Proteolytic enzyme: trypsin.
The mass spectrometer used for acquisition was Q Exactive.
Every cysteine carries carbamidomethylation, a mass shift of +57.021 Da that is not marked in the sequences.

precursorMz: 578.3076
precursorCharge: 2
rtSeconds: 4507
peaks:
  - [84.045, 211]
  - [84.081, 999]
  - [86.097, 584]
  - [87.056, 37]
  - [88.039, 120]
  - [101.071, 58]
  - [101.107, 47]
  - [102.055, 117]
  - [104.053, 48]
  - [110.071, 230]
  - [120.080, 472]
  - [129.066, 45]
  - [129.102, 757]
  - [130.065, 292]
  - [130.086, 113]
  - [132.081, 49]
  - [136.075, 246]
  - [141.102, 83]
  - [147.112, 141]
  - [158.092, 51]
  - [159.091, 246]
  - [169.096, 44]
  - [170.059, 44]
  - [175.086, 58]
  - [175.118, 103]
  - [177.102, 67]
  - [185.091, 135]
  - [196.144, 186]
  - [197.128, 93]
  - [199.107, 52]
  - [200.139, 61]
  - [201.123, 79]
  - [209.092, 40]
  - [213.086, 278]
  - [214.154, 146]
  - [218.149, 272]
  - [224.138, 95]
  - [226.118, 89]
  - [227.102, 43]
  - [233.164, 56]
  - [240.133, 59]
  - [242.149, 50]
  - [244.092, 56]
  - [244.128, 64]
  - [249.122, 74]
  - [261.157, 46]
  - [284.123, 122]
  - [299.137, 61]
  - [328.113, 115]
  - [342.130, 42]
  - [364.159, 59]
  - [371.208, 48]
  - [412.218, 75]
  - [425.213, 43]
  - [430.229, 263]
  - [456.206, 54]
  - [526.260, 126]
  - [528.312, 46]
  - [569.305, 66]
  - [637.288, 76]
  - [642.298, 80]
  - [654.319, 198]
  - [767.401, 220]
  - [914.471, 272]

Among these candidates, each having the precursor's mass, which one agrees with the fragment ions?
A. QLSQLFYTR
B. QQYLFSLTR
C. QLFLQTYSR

Answer C: QLFLQTYSR.

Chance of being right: 90%
Peaks accounted for:
84.045: Q-NH3 immonium
86.097: L/I immonium
101.071: a(1)
120.080: F immonium
136.075: Y immonium
158.092: y(1)-NH3
175.118: y(1)
214.154: a(2)
224.138: b(2)-H2O
242.149: b(2)
371.208: b(3)-H2O
425.213: y(3)
526.260: y(4)
569.305: precursor-H2O²⁺
637.288: y(5)-NH3
654.319: y(5)
767.401: y(6)
914.471: y(7)